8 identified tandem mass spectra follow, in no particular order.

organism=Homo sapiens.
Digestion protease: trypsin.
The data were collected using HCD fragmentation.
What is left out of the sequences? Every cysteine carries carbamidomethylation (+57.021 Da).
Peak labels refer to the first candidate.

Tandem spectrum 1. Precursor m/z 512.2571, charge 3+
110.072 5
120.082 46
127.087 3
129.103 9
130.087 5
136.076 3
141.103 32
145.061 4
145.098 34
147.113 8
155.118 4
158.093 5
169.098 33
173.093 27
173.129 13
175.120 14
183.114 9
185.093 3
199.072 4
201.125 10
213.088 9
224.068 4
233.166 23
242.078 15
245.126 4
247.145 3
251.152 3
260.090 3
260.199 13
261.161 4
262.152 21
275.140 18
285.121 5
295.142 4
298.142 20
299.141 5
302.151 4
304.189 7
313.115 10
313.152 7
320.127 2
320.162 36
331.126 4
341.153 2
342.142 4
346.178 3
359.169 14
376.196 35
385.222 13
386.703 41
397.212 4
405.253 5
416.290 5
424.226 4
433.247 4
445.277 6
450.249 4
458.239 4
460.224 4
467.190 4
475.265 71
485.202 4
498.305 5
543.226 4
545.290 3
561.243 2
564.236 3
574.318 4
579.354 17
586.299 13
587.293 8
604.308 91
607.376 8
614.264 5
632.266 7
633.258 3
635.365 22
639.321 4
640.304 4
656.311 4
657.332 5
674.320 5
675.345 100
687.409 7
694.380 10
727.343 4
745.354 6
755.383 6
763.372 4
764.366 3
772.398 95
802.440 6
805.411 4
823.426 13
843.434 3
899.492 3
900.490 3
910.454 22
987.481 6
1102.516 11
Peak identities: 120.082 is imm F | 141.103 is int(AP-CO) | 145.061 is int(GS) | 145.098 is a2+ | 158.093 is y1-NH3+ | 169.098 is int(AP) | 173.093 is b2+ | 175.120 is y1+ | 233.166 is int(FI-CO) | 242.078 is int(N(deam)GS-H2O) | 245.126 is y2-NH3+ | 260.090 is int(N(deam)GS) | 261.161 is int(FI) | 262.152 is y2+ | 298.142 is int(PAE) | 302.151 is b3-H2O+ | 313.152 is int(GSAP) | 320.162 is b3+ | 331.126 is int(N(deam)GSA) | 359.169 is y3-NH3+ | 376.196 is y3+ | 386.703 is y7++ | 397.212 is int(PAEV) | 405.253 is a4+ | 433.247 is b4+ | 458.239 is y4-NH3+ | 475.265 is y4+ | 586.299 is y5-H2O+ | 604.308 is y5+ | 657.332 is y6-H2O+ | 674.320 is b7-H2O+ | 675.345 is y6+ | 745.354 is b8-H2O+ | 763.372 is b8+ | 772.398 is y7+ | 843.434 is y8+ | 987.481 is y10+ | 1102.516 is y11+
Hits: {"TAFIN(deam)GSAPAEVNSR": "very strong, 99%"}
Theoretical neutral mass: 1533.7423 Da | Matched intensity: 69% | Protein: Sodium/potassium/calcium exchanger 5 (SLC24A5, Q71RS6) | Residues: 422-436

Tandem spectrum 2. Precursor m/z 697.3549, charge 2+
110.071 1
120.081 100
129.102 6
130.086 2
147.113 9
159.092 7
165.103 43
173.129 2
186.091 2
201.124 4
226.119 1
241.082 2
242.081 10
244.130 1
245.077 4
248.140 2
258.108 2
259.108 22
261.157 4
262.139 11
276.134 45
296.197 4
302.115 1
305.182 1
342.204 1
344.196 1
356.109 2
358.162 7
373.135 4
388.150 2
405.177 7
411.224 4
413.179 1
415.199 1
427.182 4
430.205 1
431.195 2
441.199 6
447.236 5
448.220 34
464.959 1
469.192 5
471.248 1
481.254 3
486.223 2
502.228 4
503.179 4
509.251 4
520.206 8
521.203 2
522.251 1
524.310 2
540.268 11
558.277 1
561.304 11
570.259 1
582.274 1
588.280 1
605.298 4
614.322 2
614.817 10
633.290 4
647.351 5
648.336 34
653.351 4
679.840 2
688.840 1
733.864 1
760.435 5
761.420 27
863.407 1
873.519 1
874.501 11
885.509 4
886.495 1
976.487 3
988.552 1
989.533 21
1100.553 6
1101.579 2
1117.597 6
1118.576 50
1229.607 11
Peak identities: 120.081 is imm F | 129.102 is y1-H2O+ | 130.086 is y1-NH3+ | 147.113 is y1+ | 159.092 is imm W | 173.129 is int(IS-CO) | 201.124 is int(IS) | 244.130 is y2-H2O+ | 245.077 is int(ED) | 248.140 is a2+ | 258.108 is int(QE) | 259.108 is b2-NH3+ | 262.139 is y2+ | 276.134 is b2+ | 302.115 is int(WN(deam)) | 342.204 is int(DII) | 358.162 is int(EDI) | 373.135 is int(QED) | 388.150 is b3-NH3+ | 405.177 is b3+ | 415.199 is int(IWN(deam)) | 431.195 is y3-NH3+ | 448.220 is y3+ | 471.248 is int(EDII) | 486.223 is int(QEDI) | 502.228 is int(SIWN(deam)) | 503.179 is b4-NH3+ | 520.206 is b4+ | 561.304 is y4+ | 605.298 is a5+ | 614.817 is y10-H2O++ | 633.290 is b5+ | 648.336 is y5+ | 688.840 is precursor-NH3++ | 761.420 is y6+ | 874.501 is y7+ | 989.533 is y8+ | 1118.576 is y9+
Hits: {"FQEDIISIWN(deam)K": "very strong, 99%"}
Theoretical neutral mass: 1392.6925 Da | Matched intensity: 72% | Protein: Eukaryotic translation initiation factor 4E type 2 (EIF4E2, O60573) | Residues: 175-185

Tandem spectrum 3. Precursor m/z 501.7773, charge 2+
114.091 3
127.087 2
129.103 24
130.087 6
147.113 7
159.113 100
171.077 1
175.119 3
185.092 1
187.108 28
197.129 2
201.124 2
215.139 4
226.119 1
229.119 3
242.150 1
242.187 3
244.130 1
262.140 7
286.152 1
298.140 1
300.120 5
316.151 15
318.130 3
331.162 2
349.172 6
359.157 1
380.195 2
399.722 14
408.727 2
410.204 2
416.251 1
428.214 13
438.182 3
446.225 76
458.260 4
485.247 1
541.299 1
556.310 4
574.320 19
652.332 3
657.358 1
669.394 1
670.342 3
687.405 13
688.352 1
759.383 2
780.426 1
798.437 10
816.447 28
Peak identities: 129.103 is y1-H2O+ | 130.087 is y1-NH3+ | 147.113 is y1+ | 159.113 is a2+ | 185.092 is int(PS) | 187.108 is b2+ | 201.124 is int(VE-CO) | 229.119 is int(VE) | 242.187 is int(IK) | 244.130 is y2-H2O+ | 262.140 is y2+ | 298.140 is b3-H2O+ | 300.120 is int(PSD) | 316.151 is b3+ | 331.162 is y3-H2O+ | 349.172 is y3+ | 399.722 is y7-H2O++ | 408.727 is y7++ | 428.214 is y4-H2O+ | 446.225 is y4+ | 458.260 is y8++ | 556.310 is y5-H2O+ | 574.320 is y5+ | 669.394 is y6-H2O+ | 687.405 is y6+ | 798.437 is y7-H2O+ | 816.447 is y7+
Hits: {"SVEIKPSDK": "very strong, 99%"}
Theoretical neutral mass: 1001.5393 Da | Matched intensity: 90% | Protein: Titin (TTN, Q8WZ42) | Residues: 2831-2839

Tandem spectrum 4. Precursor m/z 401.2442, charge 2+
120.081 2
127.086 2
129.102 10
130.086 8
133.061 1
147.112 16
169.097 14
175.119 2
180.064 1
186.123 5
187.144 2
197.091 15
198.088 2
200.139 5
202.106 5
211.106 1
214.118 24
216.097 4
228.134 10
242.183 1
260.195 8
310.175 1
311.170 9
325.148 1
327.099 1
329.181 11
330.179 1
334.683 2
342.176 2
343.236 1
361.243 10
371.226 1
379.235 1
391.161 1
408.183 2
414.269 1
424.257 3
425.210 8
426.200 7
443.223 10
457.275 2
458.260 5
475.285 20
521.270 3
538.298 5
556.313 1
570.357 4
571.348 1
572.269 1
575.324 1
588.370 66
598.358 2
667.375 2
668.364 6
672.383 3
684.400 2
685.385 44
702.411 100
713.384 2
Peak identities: 129.102 is y1-H2O+ | 130.086 is y1-NH3+ | 147.112 is y1+ | 186.123 is a2+ | 197.091 is b2-NH3+ | 198.088 is int(NT-H2O) | 200.139 is int(NL-CO) | 214.118 is b2+ | 216.097 is int(NT) | 228.134 is int(NL) | 242.183 is y2-H2O+ | 260.195 is y2+ | 310.175 is b3-NH3+ | 311.170 is int(LNT-H2O) | 329.181 is int(LNT) | 342.176 is int(NLN) | 343.236 is y3-H2O+ | 361.243 is y3+ | 443.223 is int(NLNT) | 457.275 is y4-H2O+ | 458.260 is y4-NH3+ | 475.285 is y4+ | 570.357 is y5-H2O+ | 571.348 is y5-NH3+ | 588.370 is y5+ | 684.400 is y6-H2O+ | 685.385 is y6-NH3+ | 702.411 is y6+
Hits: {"VNLNTIK": "very strong, 99%"}
Theoretical neutral mass: 800.4756 Da | Matched intensity: 82% | Protein: Suppressor of SWI4 1 homolog (PPAN, Q9NQ55) | Residues: 172-178

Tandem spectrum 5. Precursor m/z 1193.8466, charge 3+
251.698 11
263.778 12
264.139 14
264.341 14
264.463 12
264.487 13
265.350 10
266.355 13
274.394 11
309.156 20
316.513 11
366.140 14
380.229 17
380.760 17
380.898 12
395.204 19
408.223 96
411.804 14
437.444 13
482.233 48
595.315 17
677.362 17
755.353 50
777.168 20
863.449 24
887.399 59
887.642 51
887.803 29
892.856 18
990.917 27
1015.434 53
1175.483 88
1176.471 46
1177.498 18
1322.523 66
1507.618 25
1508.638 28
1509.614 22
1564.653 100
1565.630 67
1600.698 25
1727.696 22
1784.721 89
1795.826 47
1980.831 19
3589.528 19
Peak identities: 309.156 is b4+ | 380.229 is a5+ | 395.204 is y3+ | 408.223 is b5+ | 482.233 is y4+ | 595.315 is y5+ | 677.362 is b8+ | 755.353 is y6+ | 863.449 is b9+ | 892.856 is y15++ | 990.917 is y17++ | 1015.434 is y8+ | 1175.483 is y9+ | 1322.523 is y10+ | 1507.618 is y12+ | 1564.653 is y13+ | 1727.696 is y14+ | 1784.721 is y15+ | 1795.826 is b17+ | 1980.831 is y17+
Hits: {"PGPGVPATWVESCTCPVGYGGQFCEMCLSGYR": "very strong, 99%"}
Theoretical neutral mass: 3578.5186 Da | Matched intensity: 60% | Protein: Laminin subunit gamma-1 (LAMC1, P11047) | Residues: 678-709

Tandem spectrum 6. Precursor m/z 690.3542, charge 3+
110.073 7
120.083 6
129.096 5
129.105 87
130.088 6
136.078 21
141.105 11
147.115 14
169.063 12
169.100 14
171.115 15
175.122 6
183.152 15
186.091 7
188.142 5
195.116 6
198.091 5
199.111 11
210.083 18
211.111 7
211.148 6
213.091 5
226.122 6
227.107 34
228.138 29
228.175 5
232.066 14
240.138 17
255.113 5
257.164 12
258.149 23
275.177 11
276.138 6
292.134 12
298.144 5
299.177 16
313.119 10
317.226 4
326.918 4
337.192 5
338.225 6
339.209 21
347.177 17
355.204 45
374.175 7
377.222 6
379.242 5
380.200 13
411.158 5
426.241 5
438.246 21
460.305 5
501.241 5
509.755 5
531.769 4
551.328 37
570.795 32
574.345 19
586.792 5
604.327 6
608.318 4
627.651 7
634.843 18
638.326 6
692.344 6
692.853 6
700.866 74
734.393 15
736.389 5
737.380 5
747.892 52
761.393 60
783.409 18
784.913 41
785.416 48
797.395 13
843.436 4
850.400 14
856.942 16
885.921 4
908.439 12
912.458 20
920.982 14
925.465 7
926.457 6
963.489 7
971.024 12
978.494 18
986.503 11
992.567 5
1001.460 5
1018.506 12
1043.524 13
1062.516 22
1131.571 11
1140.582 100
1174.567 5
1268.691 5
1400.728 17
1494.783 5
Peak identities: 120.083 is imm F | 175.122 is y1+ | 211.148 is b2-NH3+ | 228.175 is b2+ | 298.144 is int(APE) | 337.192 is int(PEK-H2O) | 338.225 is b3-H2O+ | 339.209 is b3-NH3+ | 347.177 is int(QFA) | 355.204 is int(PEK) | 377.222 is y3+ | 380.200 is int(PGPQ) | 426.241 is int(APEK) | 570.795 is y11++ | 574.345 is b5+ | 634.843 is y12++ | 747.892 is y14++ | 761.393 is y7+ | 783.409 is y15++ | 856.942 is y16++ | 912.458 is y17-NH3++ | 920.982 is y17++ | 986.503 is y9+ | 1043.524 is y10+ | 1140.582 is y11+ | 1268.691 is y12+ | 1494.783 is y14+
Hits: {"KVQFAPEKPGPQPSAETTR picked at isotope +1": "strong, 90%"}
Theoretical neutral mass: 2067.0749 Da | Matched intensity: 35% | Protein: Beta-arrestin-2 (ARRB2, P32121) | Residues: 171-189

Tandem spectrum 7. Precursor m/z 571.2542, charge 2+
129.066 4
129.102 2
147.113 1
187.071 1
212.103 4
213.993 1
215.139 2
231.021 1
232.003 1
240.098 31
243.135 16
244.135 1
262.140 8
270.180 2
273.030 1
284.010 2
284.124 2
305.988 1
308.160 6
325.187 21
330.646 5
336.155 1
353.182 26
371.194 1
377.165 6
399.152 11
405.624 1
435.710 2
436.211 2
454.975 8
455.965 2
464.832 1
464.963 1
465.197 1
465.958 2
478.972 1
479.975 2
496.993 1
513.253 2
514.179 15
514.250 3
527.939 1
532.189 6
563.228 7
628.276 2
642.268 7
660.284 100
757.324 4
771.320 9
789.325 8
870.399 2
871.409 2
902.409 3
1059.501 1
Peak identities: 129.102 is y1-H2O+ | 147.113 is y1+ | 187.071 is int(GE) | 212.103 is a2+ | 215.139 is int(IE-CO) | 240.098 is b2+ | 243.135 is int(IE) | 262.140 is y2+ | 284.124 is int(EPG) | 325.187 is a3+ | 330.646 is y6++ | 336.155 is b3-NH3+ | 353.182 is b3+ | 371.194 is int(QIE) | 377.165 is y3+ | 399.152 is int(PGED) | 465.197 is b4-NH3+ | 514.179 is int(PGEDD) | 563.228 is y5+ | 642.268 is y6-H2O+ | 660.284 is y6+ | 771.320 is y7-H2O+ | 789.325 is y7+ | 902.409 is y8+
Hits: {"(pyro)-QQIEPGEDDK": "very strong, 99%"}
Theoretical neutral mass: 1140.4935 Da | Matched intensity: 82% | Protein: EEF1A lysine methyltransferase 1 (EEF1AKMT1, Q8WVE0) | Residues: 29-38

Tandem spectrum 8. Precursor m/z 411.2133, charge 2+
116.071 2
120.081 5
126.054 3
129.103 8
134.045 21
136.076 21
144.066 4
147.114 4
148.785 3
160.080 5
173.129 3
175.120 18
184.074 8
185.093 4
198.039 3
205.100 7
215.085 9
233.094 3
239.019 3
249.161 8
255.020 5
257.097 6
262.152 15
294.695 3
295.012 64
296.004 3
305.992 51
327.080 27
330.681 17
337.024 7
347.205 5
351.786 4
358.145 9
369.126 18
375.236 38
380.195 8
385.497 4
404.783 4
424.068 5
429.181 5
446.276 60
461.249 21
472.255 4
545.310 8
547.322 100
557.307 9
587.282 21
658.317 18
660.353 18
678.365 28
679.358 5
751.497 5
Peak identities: 116.071 is a1+ | 144.066 is b1+ | 175.120 is y1+ | 205.100 is int(MT-CO) | 215.085 is int(MT-H2O) | 233.094 is int(MT) | 257.097 is b2-H2O+ | 262.152 is y2+ | 330.681 is y6-H2O++ | 358.145 is b3-H2O+ | 375.236 is y3+ | 429.181 is b4-H2O+ | 446.276 is y4+ | 547.322 is y5+ | 660.353 is y6-H2O+ | 678.365 is y6+
Hits: {"(ac)-TMTAISR": "very strong, 99%"}
Theoretical neutral mass: 820.4113 Da | Matched intensity: 46% | Protein: Transmembrane protein 44 (TMEM44, Q2T9K0) | Residues: 369-375